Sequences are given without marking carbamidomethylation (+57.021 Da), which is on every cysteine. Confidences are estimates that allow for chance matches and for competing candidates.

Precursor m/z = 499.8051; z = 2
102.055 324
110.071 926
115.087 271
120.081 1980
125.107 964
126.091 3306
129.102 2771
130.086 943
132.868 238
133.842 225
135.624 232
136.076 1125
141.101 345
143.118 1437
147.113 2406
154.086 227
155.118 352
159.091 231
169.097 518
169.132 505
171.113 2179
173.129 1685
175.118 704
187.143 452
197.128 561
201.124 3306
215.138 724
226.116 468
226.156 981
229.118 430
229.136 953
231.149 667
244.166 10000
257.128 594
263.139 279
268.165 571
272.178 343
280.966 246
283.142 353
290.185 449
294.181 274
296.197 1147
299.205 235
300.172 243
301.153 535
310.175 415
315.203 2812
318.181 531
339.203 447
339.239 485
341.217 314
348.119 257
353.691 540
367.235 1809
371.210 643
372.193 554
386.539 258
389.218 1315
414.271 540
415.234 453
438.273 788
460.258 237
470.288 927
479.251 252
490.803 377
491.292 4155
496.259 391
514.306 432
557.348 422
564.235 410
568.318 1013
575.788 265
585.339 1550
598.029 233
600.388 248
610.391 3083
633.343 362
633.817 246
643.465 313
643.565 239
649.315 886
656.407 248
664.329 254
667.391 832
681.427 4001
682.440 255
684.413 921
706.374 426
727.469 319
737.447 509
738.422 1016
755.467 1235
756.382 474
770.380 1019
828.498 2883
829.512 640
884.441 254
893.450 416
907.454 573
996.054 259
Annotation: 147.113 is y1 +K, 244.166 is y2 +P, 315.203 is y3 +A, 414.271 is y4 +V, 610.391 is y6 +PV, 681.427 is y7 +A, 341.217 is y7^2, 828.498 is y8 +F, 171.113 is b1 +(+42.01)-K, 318.181 is b2 +F, 389.218 is b3 +A, 585.339 is b5 +PV, 684.413 is b6 +V, 129.102 is y1-H2O, 130.086 is y1-NH3, 226.156 is y2-H2O, 300.172 is b2-H2O, 301.153 is b2-NH3, 371.210 is b3-H2O, 372.193 is b3-NH3, 568.318 is b5-NH3, 738.422 is b7-NH3, 143.118 is a1, 290.185 is a2, 557.348 is a5, 490.803 is precursor-H2O^2, 491.292 is precursor-NH3^2, 141.101 is internal AP-CO, 169.097 is internal AP, 169.132 is internal PV-CO, 197.128 is internal PV, 268.165 is internal APV, 296.197 is internal PVV, 367.235 is internal APVV, 415.234 is internal FAPV, 120.081 is imm(F)
Matches: {"(+42.01)-KFAPVVAPK": 0.99}
Calculated mass: 997.5961 Da | Precursor mass error: -0.4 ppm | Matched intensity: 61% | Source protein: Lipoma-preferred partner (LPP, Q93052) | Species: Homo sapiens | Precursor neutral mass: 997.596 Da | Residues whose order the peaks leave open: P4-V5

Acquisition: Sample: Homo sapiens. The sample was digested using trypsin. The experiment used HCD for fragmentation.